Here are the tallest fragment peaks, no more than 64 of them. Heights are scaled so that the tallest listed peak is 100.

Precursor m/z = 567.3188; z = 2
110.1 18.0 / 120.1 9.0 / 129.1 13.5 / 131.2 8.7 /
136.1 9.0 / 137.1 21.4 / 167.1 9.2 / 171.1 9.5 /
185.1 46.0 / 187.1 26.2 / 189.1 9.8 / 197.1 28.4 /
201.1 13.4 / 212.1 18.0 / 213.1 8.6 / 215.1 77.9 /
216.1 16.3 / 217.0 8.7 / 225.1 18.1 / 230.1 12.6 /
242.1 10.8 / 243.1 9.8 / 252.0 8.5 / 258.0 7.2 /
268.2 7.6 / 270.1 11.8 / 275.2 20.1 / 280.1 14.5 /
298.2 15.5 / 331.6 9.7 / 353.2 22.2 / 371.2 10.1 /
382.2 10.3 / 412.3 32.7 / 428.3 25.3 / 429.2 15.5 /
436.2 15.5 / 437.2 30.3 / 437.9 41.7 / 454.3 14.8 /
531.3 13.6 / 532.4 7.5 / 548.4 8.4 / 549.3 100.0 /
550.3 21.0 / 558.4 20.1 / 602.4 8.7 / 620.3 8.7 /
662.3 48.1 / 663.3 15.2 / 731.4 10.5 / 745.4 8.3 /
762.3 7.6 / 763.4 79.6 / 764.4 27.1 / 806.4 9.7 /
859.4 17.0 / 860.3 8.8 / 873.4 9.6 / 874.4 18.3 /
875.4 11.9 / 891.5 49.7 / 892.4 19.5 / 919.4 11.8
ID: ELQTLHNLR[+10.0083]
Certainty: 0.99
Modifications: a heavy SILAC label on R9 | Calculated monoisotopic mass: 1132.6228 Da | Intensity explained: 59% | Measured neutral mass: 1132.623 Da | Stretches of unproven order: E1-L2
Identified fragments:
m/z 549.3: y4
m/z 763.4: y6
m/z 215.1: a2
m/z 891.5: y7
m/z 662.3: y5
m/z 185.1: y1
m/z 412.3: y3
m/z 437.2: y7-H2O²⁺
m/z 764.4: y6 iso1
m/z 353.2: b3-H2O
m/z 550.3: y4 iso1
m/z 558.4: p-H2O²⁺
m/z 275.2: y4²⁺
m/z 892.4: y7 iso1
m/z 874.4: y7-NH3
m/z 225.1: b2-H2O
m/z 110.1: imm H
m/z 298.2: y2
m/z 663.3: y5 iso1
m/z 280.1: y2-H2O
m/z 875.4: y7-NH3 iso1
m/z 382.2: y6²⁺
m/z 371.2: b3
m/z 243.1: b2
m/z 167.1: y1-H2O

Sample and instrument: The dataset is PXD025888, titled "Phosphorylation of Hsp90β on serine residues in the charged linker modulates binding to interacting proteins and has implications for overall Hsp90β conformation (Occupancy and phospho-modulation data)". The sample comes from Homo sapiens. MS used: Orbitrap Fusion. MS2 resolution: low (0.5 m/z tolerance).